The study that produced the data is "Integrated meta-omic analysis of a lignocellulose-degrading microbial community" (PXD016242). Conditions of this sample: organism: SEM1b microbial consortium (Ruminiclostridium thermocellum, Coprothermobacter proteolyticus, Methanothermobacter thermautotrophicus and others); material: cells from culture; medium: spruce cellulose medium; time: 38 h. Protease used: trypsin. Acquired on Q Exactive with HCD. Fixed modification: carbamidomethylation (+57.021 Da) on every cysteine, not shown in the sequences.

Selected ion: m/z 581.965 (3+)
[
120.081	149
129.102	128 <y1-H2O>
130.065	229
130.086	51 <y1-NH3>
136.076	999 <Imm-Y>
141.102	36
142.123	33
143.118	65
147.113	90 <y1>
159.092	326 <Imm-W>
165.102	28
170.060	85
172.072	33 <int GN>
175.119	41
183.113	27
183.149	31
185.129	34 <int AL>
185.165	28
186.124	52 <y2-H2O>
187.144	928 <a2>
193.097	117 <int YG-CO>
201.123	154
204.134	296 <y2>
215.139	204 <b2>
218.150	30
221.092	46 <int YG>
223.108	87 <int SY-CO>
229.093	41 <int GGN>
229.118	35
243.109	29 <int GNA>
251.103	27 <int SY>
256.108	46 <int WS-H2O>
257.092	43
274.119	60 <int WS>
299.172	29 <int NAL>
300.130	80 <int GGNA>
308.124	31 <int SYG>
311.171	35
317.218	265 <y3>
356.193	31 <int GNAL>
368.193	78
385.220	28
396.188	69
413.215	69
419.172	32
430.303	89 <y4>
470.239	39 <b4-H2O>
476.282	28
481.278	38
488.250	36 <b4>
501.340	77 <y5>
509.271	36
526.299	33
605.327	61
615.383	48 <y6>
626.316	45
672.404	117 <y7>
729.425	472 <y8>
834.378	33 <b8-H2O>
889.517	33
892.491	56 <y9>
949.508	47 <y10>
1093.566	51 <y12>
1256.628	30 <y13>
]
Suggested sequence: TIWSYGSGYGGNALLGK 99%
PTMs: none
Formula: C80H118N20O24
Monoisotopic mass: 1742.8628 Da
Protein match: Phosphoenolpyruvate carboxykinase [GTP] (pckG, A3DJE3)
Order not shown by the fragments: T1-I2, W3-S4, G6-S7